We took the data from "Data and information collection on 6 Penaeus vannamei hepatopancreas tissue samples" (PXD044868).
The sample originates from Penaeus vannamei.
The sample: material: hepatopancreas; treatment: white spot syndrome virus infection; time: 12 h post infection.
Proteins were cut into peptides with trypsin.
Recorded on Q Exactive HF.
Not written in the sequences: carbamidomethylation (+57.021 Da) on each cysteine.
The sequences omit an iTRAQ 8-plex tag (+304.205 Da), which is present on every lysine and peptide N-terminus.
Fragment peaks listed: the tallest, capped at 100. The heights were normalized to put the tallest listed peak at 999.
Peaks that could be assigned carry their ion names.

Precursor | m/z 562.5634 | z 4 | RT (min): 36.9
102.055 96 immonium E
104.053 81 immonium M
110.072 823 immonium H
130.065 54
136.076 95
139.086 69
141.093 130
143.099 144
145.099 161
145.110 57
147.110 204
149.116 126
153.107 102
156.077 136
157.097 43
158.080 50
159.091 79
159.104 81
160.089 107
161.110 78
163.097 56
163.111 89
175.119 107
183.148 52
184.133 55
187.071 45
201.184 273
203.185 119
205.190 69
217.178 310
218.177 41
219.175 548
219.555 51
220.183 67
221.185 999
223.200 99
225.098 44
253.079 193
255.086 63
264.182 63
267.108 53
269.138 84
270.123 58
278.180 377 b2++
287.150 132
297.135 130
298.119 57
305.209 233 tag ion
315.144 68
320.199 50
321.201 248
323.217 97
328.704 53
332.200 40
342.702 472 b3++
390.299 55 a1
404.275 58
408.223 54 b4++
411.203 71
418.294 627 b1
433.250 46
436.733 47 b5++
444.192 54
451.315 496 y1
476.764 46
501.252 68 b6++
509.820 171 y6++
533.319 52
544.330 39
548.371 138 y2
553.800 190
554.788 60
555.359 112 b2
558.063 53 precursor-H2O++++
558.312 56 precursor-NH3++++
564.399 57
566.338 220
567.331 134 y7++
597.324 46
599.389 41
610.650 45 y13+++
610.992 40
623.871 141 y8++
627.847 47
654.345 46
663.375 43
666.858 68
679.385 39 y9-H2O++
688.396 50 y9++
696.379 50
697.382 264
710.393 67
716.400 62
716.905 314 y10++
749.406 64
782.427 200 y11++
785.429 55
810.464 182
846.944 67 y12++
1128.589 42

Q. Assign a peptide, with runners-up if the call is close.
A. LHEMGELDSNLRPK
How sure: 99%
Other contenders: -

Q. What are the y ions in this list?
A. y1, y2, y6, y7, y8, y9, y10, y11, y12 and y13.

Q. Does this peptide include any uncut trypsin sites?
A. Missed sites: 0.

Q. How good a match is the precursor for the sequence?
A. That is an error of -2.6 ppm, since the calculated m/z is 562.5648.

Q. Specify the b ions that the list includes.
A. b1, b2, b3, b4, b5 and b6.